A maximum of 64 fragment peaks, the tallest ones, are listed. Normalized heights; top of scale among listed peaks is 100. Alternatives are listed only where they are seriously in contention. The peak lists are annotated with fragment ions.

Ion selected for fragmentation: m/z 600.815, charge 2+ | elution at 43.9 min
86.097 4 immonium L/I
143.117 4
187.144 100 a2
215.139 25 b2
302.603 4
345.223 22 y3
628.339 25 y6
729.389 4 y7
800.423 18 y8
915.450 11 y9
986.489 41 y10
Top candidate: TIADATPADGIR
Probability: 99%
Lower-ranked matches: -
Chemical formula: C50H85N15O19; Monoisotopic mass: 1199.6146 Da; Intensity explained: 97%; Backbone bonds with an ion: 6 of 11; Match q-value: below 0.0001; Precursor neutral mass: 1199.615 Da; Stretches of unproven order: T1-I2, P7-D9, G10-R12

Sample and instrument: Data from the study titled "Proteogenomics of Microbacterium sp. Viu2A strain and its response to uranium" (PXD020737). Sample origin: Microbacterium sp. Sample conditions: strain: Viu2A. The enzyme used for digestion was trypsin. MS used: Q Exactive HF.